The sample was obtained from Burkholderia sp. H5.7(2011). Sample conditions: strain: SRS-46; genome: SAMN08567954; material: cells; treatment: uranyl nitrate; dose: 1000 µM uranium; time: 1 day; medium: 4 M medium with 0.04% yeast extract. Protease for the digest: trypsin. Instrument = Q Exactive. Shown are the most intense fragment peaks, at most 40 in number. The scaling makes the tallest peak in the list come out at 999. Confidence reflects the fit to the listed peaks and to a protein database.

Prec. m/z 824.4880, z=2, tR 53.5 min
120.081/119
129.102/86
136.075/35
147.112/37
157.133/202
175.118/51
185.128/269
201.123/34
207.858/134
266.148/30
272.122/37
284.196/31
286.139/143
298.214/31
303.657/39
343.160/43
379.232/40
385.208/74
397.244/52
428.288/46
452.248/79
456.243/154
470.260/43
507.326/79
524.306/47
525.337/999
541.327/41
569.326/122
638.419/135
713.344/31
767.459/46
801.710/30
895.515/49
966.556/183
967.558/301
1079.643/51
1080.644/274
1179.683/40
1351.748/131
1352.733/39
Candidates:
  ALIGDVIAQELPPALK | 99%
Modified residues: none | Chemical formula: C76H130N18O22 | Calculated mass: 1646.9607 Da | Precursor error: +0.4 ppm | Order not shown by the fragments: A1-L2, G4-D5, P13-L15
Annotated peaks:
129.102  y1-18
147.112  y1
157.133  a2
185.128  b2
266.148  int(PPA)
272.122  int(GDV)
284.196  int(LIG)
286.139  int(IGD)
298.214  b3
379.232  int(LPPA)
385.208  int(IGDV)
428.288  y4
452.248  b5-18
470.260  b5
525.337  y5
569.326  b6
638.419  y6
767.459  y7
895.515  y8
966.556  y9
1079.643  y10